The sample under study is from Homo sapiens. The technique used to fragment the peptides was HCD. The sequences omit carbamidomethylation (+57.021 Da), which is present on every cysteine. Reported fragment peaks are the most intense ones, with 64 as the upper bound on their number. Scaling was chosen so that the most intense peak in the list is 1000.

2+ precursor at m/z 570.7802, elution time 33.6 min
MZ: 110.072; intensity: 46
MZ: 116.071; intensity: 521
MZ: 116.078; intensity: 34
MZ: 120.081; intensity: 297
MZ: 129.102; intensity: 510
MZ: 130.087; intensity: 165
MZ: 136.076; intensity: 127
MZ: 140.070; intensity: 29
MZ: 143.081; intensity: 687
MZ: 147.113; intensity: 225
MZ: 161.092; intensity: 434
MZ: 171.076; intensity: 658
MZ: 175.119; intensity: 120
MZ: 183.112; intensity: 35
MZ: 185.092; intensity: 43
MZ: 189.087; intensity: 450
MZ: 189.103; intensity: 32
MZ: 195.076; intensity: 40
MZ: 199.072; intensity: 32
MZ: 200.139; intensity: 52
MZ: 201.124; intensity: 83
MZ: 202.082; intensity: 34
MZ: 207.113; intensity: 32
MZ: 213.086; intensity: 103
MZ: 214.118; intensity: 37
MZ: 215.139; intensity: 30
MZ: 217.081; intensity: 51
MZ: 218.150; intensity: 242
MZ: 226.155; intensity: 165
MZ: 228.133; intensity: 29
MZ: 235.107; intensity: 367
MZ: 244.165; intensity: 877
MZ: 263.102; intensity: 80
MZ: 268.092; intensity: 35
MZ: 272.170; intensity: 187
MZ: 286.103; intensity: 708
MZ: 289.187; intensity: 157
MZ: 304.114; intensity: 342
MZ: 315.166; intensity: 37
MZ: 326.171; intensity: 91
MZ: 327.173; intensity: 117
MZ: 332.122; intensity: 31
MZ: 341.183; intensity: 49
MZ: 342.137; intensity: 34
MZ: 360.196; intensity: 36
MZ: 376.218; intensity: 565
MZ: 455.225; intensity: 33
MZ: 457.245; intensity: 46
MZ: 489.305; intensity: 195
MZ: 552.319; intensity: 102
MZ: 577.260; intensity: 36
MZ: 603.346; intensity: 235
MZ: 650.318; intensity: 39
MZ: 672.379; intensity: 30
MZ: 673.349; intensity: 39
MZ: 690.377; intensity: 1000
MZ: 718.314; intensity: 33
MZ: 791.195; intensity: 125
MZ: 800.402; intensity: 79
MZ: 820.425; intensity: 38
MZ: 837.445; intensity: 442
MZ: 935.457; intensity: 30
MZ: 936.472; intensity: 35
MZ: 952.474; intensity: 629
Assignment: STDFSNISAAK, very strong
Modifications: none | Error: -0.0 ppm | Matched intensity: 72% | Source protein: Thyroxine-binding globulin (SERPINA7, P05543) | Organism: Homo sapiens | Stretches of unproven order: S1-T2
Assigned peaks: imm. F 120.081, y1-H2O 129.102, y1-NH3 130.087, internal-AA 143.081, y1 147.113, a2 161.092, b2-H2O 171.076, b2 189.087, internal-TD-H2O 199.072, y2-H2O 200.139, y2-NH3 201.124, internal-SN 202.082, internal-FS-CO 207.113, internal-TD 217.081, y2 218.150, internal-NI 228.133, internal-FS 235.107, internal-DF 263.102, b3-H2O 286.103, y3 289.187, b3 304.114, internal-SNI 315.166, y4 376.218, y5 489.305, y6 603.346, y7-NH3 673.349, y7 690.377, y8-NH3 820.425, y8 837.445, y9 952.474